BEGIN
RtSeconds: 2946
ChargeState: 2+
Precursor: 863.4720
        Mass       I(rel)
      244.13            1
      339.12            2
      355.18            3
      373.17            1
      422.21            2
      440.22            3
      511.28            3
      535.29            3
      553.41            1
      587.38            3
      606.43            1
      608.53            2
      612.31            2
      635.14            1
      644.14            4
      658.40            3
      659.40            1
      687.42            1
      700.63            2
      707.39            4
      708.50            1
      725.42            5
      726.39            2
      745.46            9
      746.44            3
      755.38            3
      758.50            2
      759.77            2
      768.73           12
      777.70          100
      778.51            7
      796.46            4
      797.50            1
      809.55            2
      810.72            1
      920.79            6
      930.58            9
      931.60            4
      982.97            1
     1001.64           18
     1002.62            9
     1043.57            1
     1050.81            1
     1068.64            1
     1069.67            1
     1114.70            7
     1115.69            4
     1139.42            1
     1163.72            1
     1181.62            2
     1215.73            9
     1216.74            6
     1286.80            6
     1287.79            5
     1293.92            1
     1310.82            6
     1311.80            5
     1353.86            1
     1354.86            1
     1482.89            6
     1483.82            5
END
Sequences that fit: {"GDPGLATIAK[Carbamidomethyl]SATIEPK": "90%"}
Elemental formula: C75H128N20O26
Share of listed intensity explained: 80%
Bond coverage: 10 of 16
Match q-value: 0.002
Protein match: Gamma-aminobutyric acid receptor subunit alpha-1 (Gabra1, P62812)
Position in protein: 381-397
Precursor neutral mass: 1724.929 Da
Matched peaks: 355.18: y3-18 | 422.21: b5-18 | 440.22: b5 | 511.28: b6 | 587.38: y5 | 612.31: b7 | 644.14: y12^2+ | 658.40: y6 | 659.40: y6 isotope | 707.39: b8-18 | 708.50: b8-18 isotope | 725.42: b8 | 726.39: b8 isotope | 745.46: y7 | 746.44: y7 isotope | 768.73: y15-18^2+ | 777.70: y15^2+ | 796.46: b9 | 797.50: b9 isotope | 930.58: y8 | 931.60: y8 isotope | 1001.64: y9 | 1002.62: y9 isotope | 1068.64: b11 | 1114.70: y10 | 1115.69: y10 isotope | 1215.73: y11 | 1216.74: y11 isotope | 1286.80: y12 | 1287.79: y12 isotope | 1482.89: b15 | 1483.82: b15 isotope

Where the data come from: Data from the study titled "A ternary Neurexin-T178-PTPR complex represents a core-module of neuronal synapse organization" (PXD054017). The study covers Mus musculus and Rattus norvegicus. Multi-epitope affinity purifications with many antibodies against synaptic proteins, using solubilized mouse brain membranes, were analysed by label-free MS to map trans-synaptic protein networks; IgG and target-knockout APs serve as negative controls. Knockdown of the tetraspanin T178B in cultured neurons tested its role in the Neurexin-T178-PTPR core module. The sample: material: brain membrane fraction; treatment: affinity purification with anti-GBRA1; method: Orbitrap Elite, CID top10. The sample was digested using trypsin. Low-resolution MS/MS; allow 0.5 m/z on fragment masses.